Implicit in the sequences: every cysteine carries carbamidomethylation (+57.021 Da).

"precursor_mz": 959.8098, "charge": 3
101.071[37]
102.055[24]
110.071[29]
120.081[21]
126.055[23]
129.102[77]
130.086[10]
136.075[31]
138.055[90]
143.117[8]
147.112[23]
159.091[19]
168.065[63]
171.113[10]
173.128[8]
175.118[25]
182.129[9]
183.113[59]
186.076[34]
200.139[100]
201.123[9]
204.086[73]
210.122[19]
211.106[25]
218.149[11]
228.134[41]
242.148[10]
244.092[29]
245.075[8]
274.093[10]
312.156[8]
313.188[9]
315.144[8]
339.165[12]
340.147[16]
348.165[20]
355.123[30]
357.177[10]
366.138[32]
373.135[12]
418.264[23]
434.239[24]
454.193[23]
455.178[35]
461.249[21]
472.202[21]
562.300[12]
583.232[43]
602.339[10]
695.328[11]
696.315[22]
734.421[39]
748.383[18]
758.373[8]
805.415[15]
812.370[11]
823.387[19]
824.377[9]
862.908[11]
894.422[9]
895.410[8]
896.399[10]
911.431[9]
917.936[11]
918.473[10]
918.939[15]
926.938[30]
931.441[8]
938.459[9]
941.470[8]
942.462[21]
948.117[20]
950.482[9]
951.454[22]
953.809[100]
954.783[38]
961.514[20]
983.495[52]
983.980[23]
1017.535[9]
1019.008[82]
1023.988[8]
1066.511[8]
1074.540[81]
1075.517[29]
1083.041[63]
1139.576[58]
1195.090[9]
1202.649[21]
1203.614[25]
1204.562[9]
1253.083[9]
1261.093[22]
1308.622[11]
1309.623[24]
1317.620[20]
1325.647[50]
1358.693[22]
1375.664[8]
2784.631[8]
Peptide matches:
* QVEDQIQALQDEYDKGVNEKESLAK (prob. 0.99)
Mods: none | Elemental formula: C122H197N33O47 | Calculated mass: 2876.4040 Da | Share of listed intensity explained: 55% | Cleavages seen: 14 of 24 | Protein: Dynein axonemal heavy chain 6 (DNAH6, Q9C0G6) | Position in protein: 2928-2952 | Order not fixed by the main ion series: Q1-V2, E12-V17, N18-E21, S22-L23
Identified fragments: 200.139 (a2) | 953.809 (p-H2O(3+)) | 1019.008 (y18(2+)) | 1074.540 (y19-NH3(2+)) | 129.102 (y1-H2O) | 1083.041 (y19(2+)) | 1139.576 (y20(2+)) | 983.495 (y17(2+)) | 1325.647 (y23(2+)) | 583.232 (b5-NH3) | 228.134 (b2) | 101.071 (a1) | 455.178 (b4-NH3) | 136.075 (immonium Y) | 355.123 (int EDQ-H2O) | 926.938 (y16(2+)) | 244.092 (int DQ) | 1203.614 (y21(2+)) | 211.106 (b2-NH3) | 102.055 (immonium E) | 147.112 (y1) | 418.264 (y4) | 454.193 (b4-H2O) | 696.315 (b6-NH3) | 472.202 (b4) | 823.387 (b7-H2O) | 210.122 (b2-H2O) | 340.147 (b3-NH3) | 805.415 (y14(2+)) | 339.165 (b3-H2O) | 373.135 (int EDQ) | 862.908 (y15(2+)) | 695.328 (b6-H2O) | 917.936 (y16-H2O(2+)) | 218.149 (y2) | 918.473 (y8) | 357.177 (b3) | 130.086 (y1-NH3) | 242.148 (int QI) | 313.188 (int IQA) | 824.377 (b7-NH3) | 894.422 (b8-H2O) | 1195.090 (y21-NH3(2+)) | 201.123 (y2-NH3) | 895.410 (b8-NH3) | 245.075 (int ED)

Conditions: Organism(s): Homo sapiens. The sample: material: ejaculated spermatozoa. Cleavage enzyme: trypsin. Peptide fragmentation: HCD.